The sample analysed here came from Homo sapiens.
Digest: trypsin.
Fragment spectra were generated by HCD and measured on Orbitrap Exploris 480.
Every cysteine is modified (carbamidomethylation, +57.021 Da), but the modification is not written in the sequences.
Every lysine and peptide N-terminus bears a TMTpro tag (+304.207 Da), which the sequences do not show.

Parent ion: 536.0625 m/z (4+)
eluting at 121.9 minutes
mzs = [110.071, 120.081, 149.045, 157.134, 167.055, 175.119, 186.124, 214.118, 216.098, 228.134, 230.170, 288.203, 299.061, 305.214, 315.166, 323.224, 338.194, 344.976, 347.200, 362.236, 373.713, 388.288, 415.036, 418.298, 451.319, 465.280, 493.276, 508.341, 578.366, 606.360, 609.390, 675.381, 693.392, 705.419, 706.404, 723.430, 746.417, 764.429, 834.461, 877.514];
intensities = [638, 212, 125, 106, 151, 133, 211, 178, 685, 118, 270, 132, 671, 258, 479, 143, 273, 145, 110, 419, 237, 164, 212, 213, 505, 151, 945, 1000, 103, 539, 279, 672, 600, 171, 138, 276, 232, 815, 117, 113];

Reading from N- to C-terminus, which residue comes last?
The residue is lysine (K).

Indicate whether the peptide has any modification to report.
No, there is none to report.

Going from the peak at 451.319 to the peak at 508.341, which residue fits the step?
The gap equals 57.022 and corresponds to glycine (G), which has a residue mass of 57.021.

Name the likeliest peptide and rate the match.
GMLSAITNVVQNTGK
Est. probability: 0.99

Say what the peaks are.
| m/z | ion |
|---|---|
| 508.341 | y2+ |
| 493.276 | b2+ |
| 764.429 | b5+ |
| 216.098 | TN internal |
| 675.381 | b4-H2O+ |
| 693.392 | b4+ |
| 606.360 | b3+ |
| 451.319 | y1+ |
| 315.166 | TNV internal |
| 362.236 | b1+ |
| 609.390 | y3+ |
| 723.430 | y4+ |
| 305.214 | cleaved tag |
| 746.417 | b5-H2O+ |
| 186.124 | NV-CO internal |
| 214.118 | NV internal |
| 705.419 | y4-H2O+ |
| 465.280 | a2+ |
| 706.404 | y4-NH3+ |
| 228.134 | VQ internal |
| 834.461 | y5-NH3+ |
| 877.514 | b6+ |
| 578.366 | a3+ |